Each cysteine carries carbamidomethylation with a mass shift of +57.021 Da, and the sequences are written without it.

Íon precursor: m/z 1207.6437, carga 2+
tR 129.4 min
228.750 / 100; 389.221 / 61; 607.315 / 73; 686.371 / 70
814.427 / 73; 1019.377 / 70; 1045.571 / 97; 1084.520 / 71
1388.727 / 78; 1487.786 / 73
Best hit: KVTLEDQIVQTNPVLEAFGNAK (90%)
Chemical formula: C107H176N28O35 | Calculated mass: 2413.2853 Da | Precursor mass error: -5.2 ppm | Intensity explained: 69% | Bonds covered: 7 of 21 | Neutral mass: 2413.273 Da
Peak assignments: 389.22 y4; 607.32 y6; 1045.57 y10; 1388.73 y13; 1487.79 y14; 686.37 b6; 814.43 b7

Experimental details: Sample: Caenorhabditis elegans. The enzyme used for digestion was trypsin. Which instrument and fragmentation? Q Exactive HF and HCD.